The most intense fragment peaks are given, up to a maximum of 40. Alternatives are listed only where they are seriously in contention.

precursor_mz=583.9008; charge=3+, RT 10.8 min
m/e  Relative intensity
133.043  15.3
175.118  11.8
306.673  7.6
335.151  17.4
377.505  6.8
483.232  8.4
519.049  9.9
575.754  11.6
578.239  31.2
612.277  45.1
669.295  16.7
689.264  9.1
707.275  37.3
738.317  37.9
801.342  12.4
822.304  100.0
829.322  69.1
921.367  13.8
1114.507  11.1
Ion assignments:
y1 +R 175.118
y2 +C(cam) 335.151
y4 +NE 578.239
y5 +E 707.275
y6 +D 822.304
y7 +V 921.367
b4 483.232
b5 +E 612.277
b6 +G 669.295
b7 +C(cam) 829.322
y5-H2O 689.264
immonium C(cam) 133.043
Matches:
- (cam)-RPDGEGC(cam)VDENEC(cam)R 0.70
Precursor neutral mass: 1748.681 Da

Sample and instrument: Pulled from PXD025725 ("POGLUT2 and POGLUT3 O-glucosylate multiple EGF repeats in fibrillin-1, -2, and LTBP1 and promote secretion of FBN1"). Taxon: Homo sapiens. Conditions of this sample: strain: HEK293T; material: recombinant protein purified from conditioned medium; genotype: wild type; protein: FBN2 C-terminal fragment. The protease used was trypsin. Fragmentation by HCD; spectra measured on Q Exactive.